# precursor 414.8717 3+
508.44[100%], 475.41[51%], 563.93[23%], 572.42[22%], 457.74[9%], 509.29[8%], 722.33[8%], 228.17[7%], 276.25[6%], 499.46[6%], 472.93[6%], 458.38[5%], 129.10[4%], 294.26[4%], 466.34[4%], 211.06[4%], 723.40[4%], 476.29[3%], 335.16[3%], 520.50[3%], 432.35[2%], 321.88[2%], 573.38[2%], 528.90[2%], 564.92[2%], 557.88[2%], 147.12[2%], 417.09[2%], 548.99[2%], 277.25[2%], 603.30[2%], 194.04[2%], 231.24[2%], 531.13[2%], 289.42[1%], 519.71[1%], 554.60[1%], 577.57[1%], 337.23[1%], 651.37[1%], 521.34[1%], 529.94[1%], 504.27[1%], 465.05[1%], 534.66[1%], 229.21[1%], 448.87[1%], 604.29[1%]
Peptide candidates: {"VQAFH[+57.0215]HGDFK": "about even", "VQAFHH[+57.0215]GDFK": "less likely"}
Measured neutral mass: 1241.593 Da
Peak identities for the first candidate: 147.12: y1 | 294.26: y2 | 466.34: y4 | 472.93: y7²⁺ | 508.44: y8²⁺ | 572.42: y9²⁺ | 228.17: b2 | 475.41: b8²⁺ | 548.99: b9²⁺ | 129.10: y1-H2O | 276.25: y2-H2O

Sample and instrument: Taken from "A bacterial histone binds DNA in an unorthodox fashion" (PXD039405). The sample: organism: Bdellovibrio bacteriovorus; material: cells; extract: sucrose gradient top fraction (soluble cytosolic proteins); method: LTQ Orbitrap Velos, CID, 120 min stepped gradient. The protein sample was treated with trypsin for digestion. The experiment used CID for fragmentation. MS2 resolution: low (0.5 m/z tolerance).